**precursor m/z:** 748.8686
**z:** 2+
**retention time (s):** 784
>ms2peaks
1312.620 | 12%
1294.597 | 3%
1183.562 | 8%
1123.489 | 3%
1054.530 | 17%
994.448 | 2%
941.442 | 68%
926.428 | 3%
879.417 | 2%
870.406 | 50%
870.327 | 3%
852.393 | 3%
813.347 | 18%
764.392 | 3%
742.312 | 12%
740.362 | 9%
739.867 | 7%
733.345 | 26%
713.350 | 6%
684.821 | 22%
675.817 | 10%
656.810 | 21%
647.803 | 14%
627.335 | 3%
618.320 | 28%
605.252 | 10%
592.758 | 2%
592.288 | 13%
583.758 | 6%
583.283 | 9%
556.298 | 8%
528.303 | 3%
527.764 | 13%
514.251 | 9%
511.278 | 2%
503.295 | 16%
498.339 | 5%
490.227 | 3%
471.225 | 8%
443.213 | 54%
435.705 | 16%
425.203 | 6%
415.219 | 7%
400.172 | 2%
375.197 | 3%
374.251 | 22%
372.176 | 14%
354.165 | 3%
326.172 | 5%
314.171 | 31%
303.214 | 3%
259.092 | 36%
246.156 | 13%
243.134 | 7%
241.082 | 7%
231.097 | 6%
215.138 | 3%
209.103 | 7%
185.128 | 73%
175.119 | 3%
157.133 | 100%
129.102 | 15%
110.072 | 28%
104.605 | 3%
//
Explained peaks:
ion	m/z
y2 +RK	303.214
y3 +A	374.251
y4 +E	503.295
y5 +D	618.320
y6 +D	733.345
y7 +H	870.406
y7^2	435.705
y8 +A	941.442
y8^2	471.225
y9 +I	1054.530
y9^2	527.764
y10 +E	1183.562
y10^2	592.288
y11 +E	1312.620
y11^2	656.810
y12^2 +I	713.350
b2 +AI	185.128
b3 +E	314.171
b4 +E	443.213
b5 +I	556.298
b6 +A	627.335
b7 +H	764.392
b8 +D	879.417
b9 +D	994.448
b10 +E	1123.489
b12^2 +AR	675.817
y1-H2O	129.102
y7-H2O	852.393
y10-H2O^2	583.283
y11-H2O	1294.597
y11-H2O^2	647.803
b4-H2O	425.203
a2	157.133
a4	415.219
a5	528.303
parent-H2O^2	739.867
parent-NH3^2	740.362
internal-AH	209.103
internal-IE-CO	215.138
internal-EE-CO	231.097
internal-EE-H2O	241.082
internal-IE	243.134
internal-EE	259.092
internal-IEE-H2O	354.165
internal-IEE	372.176
imm(H)	110.072
Top candidate: AIEEIAHDDEARK
ID confidence: secure, 99%
PTMs: none; Chemical formula: C62H101N19O24; Calculated mass: 1495.7267 Da; Precursor mass error: -2.7 ppm; Matched intensity: 87%; Cleavages seen: 12 of 12; Organism: Aliivibrio salmonicida; Residues the ladder does not order: none

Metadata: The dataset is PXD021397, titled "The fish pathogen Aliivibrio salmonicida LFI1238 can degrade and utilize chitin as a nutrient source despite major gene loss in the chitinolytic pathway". The sample comes from Aliivibrio salmonicida LFI1238. The study tests whether the fish pathogen Aliivibrio salmonicida LFI1238 can degrade and use chitin despite gene decay in its chitinolytic pathway. Proteomics was done on cultures grown on beta-chitin as the sole carbon source, split into supernatant, cell pellet and substrate-bound fractions, to detect the chitinase and lytic polysaccharide monooxygenases. Experimental condition: strain: LFI1238; medium: minimal medium with 1% beta-chitin as sole carbon source; time: mid-exponential phase. The proteins were cleaved with trypsin. Fragmentation: HCD; instrument: Q Exactive.